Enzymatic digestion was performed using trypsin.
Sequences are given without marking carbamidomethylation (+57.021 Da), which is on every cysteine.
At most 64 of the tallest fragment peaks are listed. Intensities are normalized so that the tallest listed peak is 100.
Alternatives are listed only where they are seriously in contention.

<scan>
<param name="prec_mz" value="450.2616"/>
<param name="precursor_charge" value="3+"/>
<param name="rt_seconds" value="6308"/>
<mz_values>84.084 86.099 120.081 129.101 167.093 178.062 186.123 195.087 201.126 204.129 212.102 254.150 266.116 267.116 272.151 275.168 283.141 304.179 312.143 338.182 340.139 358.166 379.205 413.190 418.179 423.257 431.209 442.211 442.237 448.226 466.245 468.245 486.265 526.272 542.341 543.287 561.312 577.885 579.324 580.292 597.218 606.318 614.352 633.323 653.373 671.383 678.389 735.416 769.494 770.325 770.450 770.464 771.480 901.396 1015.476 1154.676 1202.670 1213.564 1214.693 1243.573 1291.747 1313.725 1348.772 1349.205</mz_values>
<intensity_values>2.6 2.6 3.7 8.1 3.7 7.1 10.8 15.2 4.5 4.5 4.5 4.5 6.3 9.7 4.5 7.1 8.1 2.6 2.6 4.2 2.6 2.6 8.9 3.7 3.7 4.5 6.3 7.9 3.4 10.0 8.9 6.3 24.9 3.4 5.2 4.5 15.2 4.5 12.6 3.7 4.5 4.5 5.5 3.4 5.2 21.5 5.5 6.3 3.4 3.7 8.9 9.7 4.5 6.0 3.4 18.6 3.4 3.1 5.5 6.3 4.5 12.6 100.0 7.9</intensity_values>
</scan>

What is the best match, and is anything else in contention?
GHALSIVGKPNAGK
Estimated confidence: very strong

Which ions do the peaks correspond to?
86.099: imm. L/I; 129.101: y1-H2O; 167.093: a2; 186.123: y2-H2O; 195.087: b2; 204.129: y2; 266.116: b3; 275.168: y3; 283.141: PNA internal; 379.205: b4; 423.257: b9-H2O++; 448.226: b5-H2O; 466.245: b5; 486.265: y5; 542.341: y11++; 561.312: b6-H2O; 579.324: b6; 614.352: y6; 671.383: y7; 678.389: b7; 735.416: b8; 770.450: y8; 1154.676: y12; 1202.670: b13; 1291.747: y13; 1348.772: parent

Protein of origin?
tRNA modification GTPase MnmE (mnmE, O25991, Helicobacter pylori), residues 224 to 237.

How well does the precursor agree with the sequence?
The calculated m/z is 450.2614, so the error is +0.5 ppm.

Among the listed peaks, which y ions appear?
y2, y3, y5, y6, y7, y8, y11, y12 and y13.

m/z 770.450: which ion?
m/z 770.450 is identified as y8, representing the last 8 residues (VGKPNAGK), charge 1+.